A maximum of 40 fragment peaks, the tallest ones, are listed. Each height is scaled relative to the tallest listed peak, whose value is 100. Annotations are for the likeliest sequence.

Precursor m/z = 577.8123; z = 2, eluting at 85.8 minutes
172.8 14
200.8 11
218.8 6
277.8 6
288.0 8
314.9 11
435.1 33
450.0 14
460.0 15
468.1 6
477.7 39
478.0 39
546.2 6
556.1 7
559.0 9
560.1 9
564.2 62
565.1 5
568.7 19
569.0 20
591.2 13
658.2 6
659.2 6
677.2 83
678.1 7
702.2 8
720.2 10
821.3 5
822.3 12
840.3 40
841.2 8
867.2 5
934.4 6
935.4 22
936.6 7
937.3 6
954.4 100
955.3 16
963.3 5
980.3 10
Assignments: 172.8 (a2); 200.8 (b2); 288.0 (y2); 314.9 (b3); 435.1 (y3); 450.0 (a4); 460.0 (b4-H2O); 477.7 (y7 2+); 478.0 (b4); 546.2 (y4-H2O); 564.2 (y4); 565.1 (y4 iso1); 568.7 (p-H2O 2+); 591.2 (b5); 659.2 (y5-H2O); 677.2 (y5); 678.1 (y5 iso1); 702.2 (b6-H2O); 720.2 (b6); 822.3 (y6-H2O); 840.3 (y6); 841.2 (y6 iso1); 867.2 (b7); 937.3 (y7-NH3); 954.4 (y7); 955.3 (y7 iso1); 963.3 (b8-NH3); 980.3 (b8)
ID: SLNYLEFLR
Estimated confidence: 99%
Lower-ranked matches: none close
Modifications: none; Formula: C54H83N13O15; Monoisotopic mass: 1153.6132 Da; Error: -2.7 ppm; Matched intensity: 85%; Bonds covered: 7 of 8

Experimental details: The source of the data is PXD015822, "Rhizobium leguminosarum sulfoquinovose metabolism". The sample was sourced from Rhizobium cf. leguminosarum. Peptides were generated by digestion with trypsin. Spectra were recorded on LTQ Orbitrap Elite using CID fragmentation. Fragment m/z values are accurate only to about 0.5.